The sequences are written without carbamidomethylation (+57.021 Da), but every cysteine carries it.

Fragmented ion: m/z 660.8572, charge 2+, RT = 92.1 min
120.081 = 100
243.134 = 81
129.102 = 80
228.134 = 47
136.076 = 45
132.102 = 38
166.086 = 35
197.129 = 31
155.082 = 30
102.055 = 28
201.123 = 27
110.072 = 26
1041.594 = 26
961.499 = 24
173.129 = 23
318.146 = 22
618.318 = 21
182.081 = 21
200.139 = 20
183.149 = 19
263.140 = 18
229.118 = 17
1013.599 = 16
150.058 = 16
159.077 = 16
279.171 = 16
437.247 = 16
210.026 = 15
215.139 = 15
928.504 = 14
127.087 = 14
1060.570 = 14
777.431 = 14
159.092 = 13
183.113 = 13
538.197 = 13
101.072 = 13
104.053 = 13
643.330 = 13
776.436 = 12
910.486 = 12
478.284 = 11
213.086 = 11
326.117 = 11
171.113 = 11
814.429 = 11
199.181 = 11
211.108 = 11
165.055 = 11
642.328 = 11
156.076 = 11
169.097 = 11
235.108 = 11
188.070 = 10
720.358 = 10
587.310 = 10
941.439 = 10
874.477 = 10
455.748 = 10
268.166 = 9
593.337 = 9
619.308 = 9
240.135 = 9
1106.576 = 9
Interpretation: INLTKDEFVEL (prob. 99%)
Modifications: none
Chemical formula: C60H97N13O20
Precursor error: +1.9 ppm
Share of listed intensity explained: 31%
Protein match: Dual specificity calcium/calmodulin-dependent 3',5'-cyclic nucleotide phosphodiesterase 1B (PDE1B, Q01064)
Peak assignments: immonium E (102.06) | immonium F (120.08) | y1 (132.10) | a2 (200.14) | b2-NH3 (211.11) | b2 (228.13) | y2-H2O (243.13) | y5-H2O (618.32) | b7 (814.43) | b8 (961.50) | b9 (1060.57)

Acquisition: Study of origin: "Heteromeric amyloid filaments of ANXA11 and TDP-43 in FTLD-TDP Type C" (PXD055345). The sample analysed here came from Homo sapiens. Sample conditions: material: prefrontal cortex, sarkosyl-insoluble filament extract; clinical group: FTLD-TDP type C; extract: sarkosyl-insoluble, chymotrypsin digest; fraction: 3. Peptides were generated by digestion with chymotrypsin. Recorded with HCD fragmentation (instrument: Q Exactive Plus).